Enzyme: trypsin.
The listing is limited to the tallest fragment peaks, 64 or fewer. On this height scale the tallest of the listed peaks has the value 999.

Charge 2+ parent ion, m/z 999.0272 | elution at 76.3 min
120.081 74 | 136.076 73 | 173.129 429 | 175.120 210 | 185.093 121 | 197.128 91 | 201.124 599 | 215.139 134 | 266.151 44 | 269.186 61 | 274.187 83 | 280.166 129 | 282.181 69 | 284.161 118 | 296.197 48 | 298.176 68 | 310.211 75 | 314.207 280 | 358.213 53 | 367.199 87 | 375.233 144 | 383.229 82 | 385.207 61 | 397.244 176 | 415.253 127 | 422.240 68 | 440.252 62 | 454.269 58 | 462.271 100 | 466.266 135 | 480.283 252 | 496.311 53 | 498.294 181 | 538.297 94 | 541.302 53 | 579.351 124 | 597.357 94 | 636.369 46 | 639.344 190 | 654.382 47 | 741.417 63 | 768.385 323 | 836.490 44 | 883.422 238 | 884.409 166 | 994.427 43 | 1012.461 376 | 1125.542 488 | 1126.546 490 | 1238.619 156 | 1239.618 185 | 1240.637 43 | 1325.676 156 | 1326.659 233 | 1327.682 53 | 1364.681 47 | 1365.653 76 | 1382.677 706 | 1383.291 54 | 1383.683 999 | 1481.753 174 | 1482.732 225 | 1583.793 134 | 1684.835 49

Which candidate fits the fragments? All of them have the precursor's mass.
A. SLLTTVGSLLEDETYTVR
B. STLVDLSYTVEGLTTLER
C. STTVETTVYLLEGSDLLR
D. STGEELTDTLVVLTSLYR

Option A: SLLTTVGSLLEDETYTVR.

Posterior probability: 0.99
Annotation: Y immonium (136.076), a2 (173.129), y1 (175.120), int. LT-H2O (197.128), b2 (201.124), int. LT (215.139), y2 (274.187), b3-H2O (296.197), b3 (314.207), y3-NH3 (358.213), y3 (375.233), b4-H2O (397.244), b4 (415.253), b5-H2O (498.294), y4 (538.297), b6-H2O (597.357), y5 (639.344), b7-H2O (654.382), b8-H2O (741.417), y6 (768.385), y7 (883.422), y8 (1012.461), y9 (1125.542), y9+i (1126.546), y10 (1238.619), y10+i (1239.618), y11 (1325.676), y12-H2O (1364.681), y12-NH3 (1365.653), y12 (1382.677), y12+i (1383.683), y13 (1481.753)